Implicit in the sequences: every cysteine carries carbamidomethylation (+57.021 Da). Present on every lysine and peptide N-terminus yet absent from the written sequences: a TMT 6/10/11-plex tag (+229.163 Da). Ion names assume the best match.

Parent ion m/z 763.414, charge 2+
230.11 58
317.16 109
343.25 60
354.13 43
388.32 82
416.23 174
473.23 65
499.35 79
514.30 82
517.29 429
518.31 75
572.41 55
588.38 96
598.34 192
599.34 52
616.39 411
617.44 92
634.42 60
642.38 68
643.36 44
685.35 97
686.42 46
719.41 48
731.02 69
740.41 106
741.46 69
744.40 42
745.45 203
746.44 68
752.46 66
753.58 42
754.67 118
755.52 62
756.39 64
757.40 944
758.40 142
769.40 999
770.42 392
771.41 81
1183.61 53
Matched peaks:
mz,ion
416.23,y3
769.40,y6
1183.61,y10
343.25,b1
514.30,b3
642.38,b4
757.40,b5
752.46,y6-NH3
740.41,b5-NH3
754.67,p-H2O^2+
753.58,y6-NH3 iso1
758.40,b5 iso1
770.42,y6 iso1
Potential peptides:
  LGNQDPQQLQR	90%
Calculated mass: 1524.8211 Da
Explained intensity: 54%
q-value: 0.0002
Stretches of unproven order: G2-N3, P6-Q8, L9-R11

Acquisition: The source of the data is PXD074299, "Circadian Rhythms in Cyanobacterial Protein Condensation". The sample was obtained from Synechococcus elongatus PCC 7942 = FACHB-805. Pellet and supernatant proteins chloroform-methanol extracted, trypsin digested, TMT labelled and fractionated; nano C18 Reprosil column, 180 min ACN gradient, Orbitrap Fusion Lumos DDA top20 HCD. Sample conditions: strain: PCC 7942; time: dawn; extract: soluble supernatant fraction. Enzymatic digestion was performed using trypsin. Peptides were fragmented with CID and the spectra were recorded on Orbitrap Fusion Lumos. The fragment scans are low resolution (about ±0.5 m/z).